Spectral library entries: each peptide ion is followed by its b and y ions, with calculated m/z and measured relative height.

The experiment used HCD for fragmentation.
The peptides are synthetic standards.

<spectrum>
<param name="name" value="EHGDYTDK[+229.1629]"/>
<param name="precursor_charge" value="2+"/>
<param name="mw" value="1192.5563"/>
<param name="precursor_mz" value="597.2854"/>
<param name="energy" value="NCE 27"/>
<mz_values>267.109 324.130 376.276 439.157 491.303 532.764 592.350 755.414 870.441 927.462</mz_values>
<intensity_values>869 140 260 140 350 300 410 240 150 999</intensity_values>
<ann>"b2" "b3" "y1" "b4" "y2" "y7²⁺" "y3" "y4" "y5" "y6"</ann>
</spectrum>

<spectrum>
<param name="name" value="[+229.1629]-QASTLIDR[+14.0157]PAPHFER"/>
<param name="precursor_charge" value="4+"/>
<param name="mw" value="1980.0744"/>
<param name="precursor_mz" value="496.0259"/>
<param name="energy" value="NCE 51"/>
<mz_values>120.081 175.119 226.119 229.119 294.648 304.162 343.174 358.229 429.266 451.230 512.278 516.298 564.832 588.289 613.359 617.346 626.333 685.342 730.430 756.379 843.514 853.432 958.541</mz_values>
<intensity_values>400 559 40 30 70 110 40 999 490 270 20 320 20 110 30 160 10 150 60 30 10 110 30</intensity_values>
<ann>"immonium F" "y1" "y3²⁺" "y5³⁺" "y4²⁺" "y2" "y5²⁺" "b1" "b2" "y3" "y8²⁺" "b3" "b8²⁺" "y4" "b9²⁺" "b4" "y10²⁺" "y5" "b5" "y6" "b6" "y7" "b7"</ann>
</spectrum>

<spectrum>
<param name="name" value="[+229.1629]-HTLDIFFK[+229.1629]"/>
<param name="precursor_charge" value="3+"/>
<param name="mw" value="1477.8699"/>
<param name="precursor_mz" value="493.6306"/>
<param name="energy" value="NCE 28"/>
<mz_values>234.642 262.176 291.184 335.710 348.698 367.229 376.276 392.252 405.240 468.277 478.774 523.344 581.361 670.413 696.388 783.497 809.472 898.524 956.540</mz_values>
<intensity_values>30 80 30 90 999 50 490 20 260 60 50 659 40 250 320 20 160 30 30</intensity_values>
<ann>"b2²⁺" "y2²⁺" "b3²⁺" "y3²⁺" "b4²⁺" "b1" "y1" "y4²⁺" "b5²⁺" "b2" "b6²⁺" "y2" "b3" "y3" "b4" "y4" "b5" "y5" "b6"</ann>
</spectrum>

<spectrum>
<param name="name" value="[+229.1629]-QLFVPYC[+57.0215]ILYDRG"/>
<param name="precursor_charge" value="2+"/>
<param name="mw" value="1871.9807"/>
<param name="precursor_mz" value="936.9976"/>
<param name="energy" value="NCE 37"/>
<mz_values>232.140 347.167 358.229 471.313 510.231 618.381 623.315 717.450 736.399 814.502 896.429 899.482 977.566 1059.493 1137.596 1156.546 1250.681 1255.614 1402.682 1515.766</mz_values>
<intensity_values>639 70 999 729 60 989 70 799 50 30 40 30 80 20 70 649 30 140 150 110</intensity_values>
<ann>"y2" "y3" "b1" "b2" "y4" "b3" "y5" "b4" "y6" "b5" "y7" "b12²⁺" "b6" "y8" "b7" "y9" "b8" "y10" "y11" "y12"</ann>
</spectrum>

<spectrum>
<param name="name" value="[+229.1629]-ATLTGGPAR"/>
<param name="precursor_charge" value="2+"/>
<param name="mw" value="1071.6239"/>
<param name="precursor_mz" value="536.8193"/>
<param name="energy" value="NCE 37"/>
<mz_values>175.119 301.207 343.209 400.230 402.255 457.252 515.339 558.299 616.387 671.383 673.408 730.430 772.431 827.482 898.520</mz_values>
<intensity_values>480 200 40 40 210 100 220 170 210 160 230 999 370 50 230</intensity_values>
<ann>"y1" "b1" "y3" "y4" "b2" "y5" "b3" "y6" "b4" "y7" "b5" "b6" "y8" "b7" "b8"</ann>
</spectrum>

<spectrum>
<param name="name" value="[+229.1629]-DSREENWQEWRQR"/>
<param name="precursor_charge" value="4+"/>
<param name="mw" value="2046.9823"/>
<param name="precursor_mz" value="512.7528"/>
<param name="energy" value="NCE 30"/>
<mz_values>175.119 323.183 345.197 423.711 480.733 544.773 568.605 573.773 601.794 637.802 702.323 730.837</mz_values>
<intensity_values>32 387 483 32 64 32 999 32 64 64 161 32</intensity_values>
<ann>"y1" "y4²⁺" "b1" "b5²⁺" "b6²⁺" "y7²⁺" "y12³⁺" "b7²⁺" "y8²⁺" "b8²⁺" "b9²⁺" "y10²⁺"</ann>
</spectrum>

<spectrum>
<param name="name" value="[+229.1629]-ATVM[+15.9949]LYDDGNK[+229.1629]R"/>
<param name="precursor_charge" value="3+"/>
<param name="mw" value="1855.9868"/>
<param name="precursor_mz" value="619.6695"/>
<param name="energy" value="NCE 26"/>
<mz_values>175.119 266.692 301.207 352.224 402.255 409.738 467.251 501.323 548.783 605.325 648.359 703.441 728.377 761.443 778.901 924.506 933.495 1039.533 1154.560</mz_values>
<intensity_values>40 10 40 999 10 749 20 30 10 80 40 10 10 40 40 10 10 140 150</intensity_values>
<ann>"y1" "y2²⁺" "b1" "y4²⁺" "b2" "y5²⁺" "y6²⁺" "b3" "y7²⁺" "y8²⁺" "b4" "y4" "y10²⁺" "b5" "y11²⁺" "b6" "y6" "b7" "b8"</ann>
</spectrum>

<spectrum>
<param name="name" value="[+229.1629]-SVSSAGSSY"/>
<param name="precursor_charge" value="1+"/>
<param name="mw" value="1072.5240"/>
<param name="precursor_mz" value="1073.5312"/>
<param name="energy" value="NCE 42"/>
<mz_values>182.081 269.113 317.202 416.271 503.303 590.335 661.372 718.393 805.425</mz_values>
<intensity_values>30 30 999 380 420 330 110 140 40</intensity_values>
<ann>"y1" "y2" "b1" "b2" "b3" "b4" "b5" "b6" "b7"</ann>
</spectrum>

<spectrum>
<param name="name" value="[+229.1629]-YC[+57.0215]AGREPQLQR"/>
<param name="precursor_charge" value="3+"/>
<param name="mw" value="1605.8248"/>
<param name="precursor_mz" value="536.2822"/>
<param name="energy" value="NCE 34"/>
<mz_values>175.119 303.178 321.190 393.234 416.262 419.216 463.762 483.737 492.273 527.791 532.263 544.320 553.264 596.293 607.807 624.301 641.373 652.835 681.323 716.864 770.416</mz_values>
<intensity_values>749 120 350 120 140 619 30 719 40 90 90 130 200 779 210 220 999 559 190 899 260</intensity_values>
<ann>"y1" "y2" "y5²⁺" "b1" "y3" "b5²⁺" "y7²⁺" "b6²⁺" "y8²⁺" "y9²⁺" "b7²⁺" "y4" "b2" "b8²⁺" "y10²⁺" "b3" "y5" "b9²⁺" "b4" "b10²⁺" "y6"</ann>
</spectrum>